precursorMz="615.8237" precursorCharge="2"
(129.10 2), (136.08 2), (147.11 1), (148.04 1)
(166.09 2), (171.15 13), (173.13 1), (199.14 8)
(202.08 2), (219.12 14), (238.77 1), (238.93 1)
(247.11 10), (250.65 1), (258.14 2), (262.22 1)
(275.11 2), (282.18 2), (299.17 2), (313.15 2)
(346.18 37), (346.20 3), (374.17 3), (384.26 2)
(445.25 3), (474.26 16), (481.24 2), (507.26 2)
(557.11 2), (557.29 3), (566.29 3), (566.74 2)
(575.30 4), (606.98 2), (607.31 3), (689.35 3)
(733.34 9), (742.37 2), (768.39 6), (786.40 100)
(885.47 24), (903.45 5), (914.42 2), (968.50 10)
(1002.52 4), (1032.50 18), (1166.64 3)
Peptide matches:
1. VVM(+15.99)VPNTPTEK	high
Precursor mass error: +0.2 ppm
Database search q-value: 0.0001
Neutral mass: 1229.633 Da
Assigned peaks:
| m/z | ion |
|---|---|
| 129.10 | y1-H2O |
| 147.11 | y1 |
| 171.15 | a2 |
| 199.14 | b2 |
| 219.12 | internal VM(+15.99)-CO |
| 247.11 | internal VM(+15.99) |
| 258.14 | y2-H2O |
| 282.18 | b3-CH4SO |
| 313.15 | internal PNT |
| 346.18 | b3 |
| 445.25 | b4 |
| 474.26 | y4 |
| 557.29 | y5-H2O |
| 566.29 | y10(2+) |
| 575.30 | y5 |
| 607.31 | parent-NH3(2+) |
| 689.35 | y6 |
| 768.39 | y7-H2O |
| 786.40 | y7 |
| 885.47 | y8 |
| 968.50 | y9-CH4SO |
| 1032.50 | y9 |

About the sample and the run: Source organism: Staphylococcus aureus. The sample: extract: insoluble protein fraction, trypsin digest. Peptides were generated by digestion with trypsin. Instrument = Q Exactive.